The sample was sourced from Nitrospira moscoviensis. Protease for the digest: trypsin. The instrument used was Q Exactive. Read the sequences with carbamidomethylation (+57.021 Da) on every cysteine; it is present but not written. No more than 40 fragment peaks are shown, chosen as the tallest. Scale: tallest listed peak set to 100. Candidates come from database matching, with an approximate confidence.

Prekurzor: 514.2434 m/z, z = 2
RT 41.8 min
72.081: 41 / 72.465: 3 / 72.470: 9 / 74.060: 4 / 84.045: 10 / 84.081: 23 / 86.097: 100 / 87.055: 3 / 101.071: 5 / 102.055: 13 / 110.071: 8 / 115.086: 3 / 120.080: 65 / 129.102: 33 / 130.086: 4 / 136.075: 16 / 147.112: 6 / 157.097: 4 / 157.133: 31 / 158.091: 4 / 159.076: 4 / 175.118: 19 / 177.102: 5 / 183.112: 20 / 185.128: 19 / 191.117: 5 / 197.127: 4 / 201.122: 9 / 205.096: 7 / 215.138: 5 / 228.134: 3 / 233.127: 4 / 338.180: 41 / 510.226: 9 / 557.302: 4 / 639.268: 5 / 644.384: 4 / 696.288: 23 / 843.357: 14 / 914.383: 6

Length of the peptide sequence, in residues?
Residues: 9.

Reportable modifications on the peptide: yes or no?
None.

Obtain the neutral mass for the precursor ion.
1026.472 Da, which is the difference m/z − 1.00728 multiplied by 2.

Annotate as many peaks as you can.
Imm-E-H2O at 84.045; Imm-L/I at 86.097; Imm-E at 102.055; Imm-F at 120.080; Imm-Y at 136.075; a2 at 157.133; y1-NH3 at 158.091; y1 at 175.118; FG-CO internal at 177.102; b2 at 185.128; FG internal at 205.096; y2 at 338.180; y4 at 510.226; y5 at 639.268; y6 at 696.288; y7 at 843.357; y8 at 914.383

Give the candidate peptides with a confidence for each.
LAFGEGDYR, almost certain

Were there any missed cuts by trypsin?
No missed sites.

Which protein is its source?
STAS/SEC14 domain-containing protein (NITMOv2_1897, A0A0K2GCJ1), residues 93 to 101.

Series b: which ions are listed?
b2.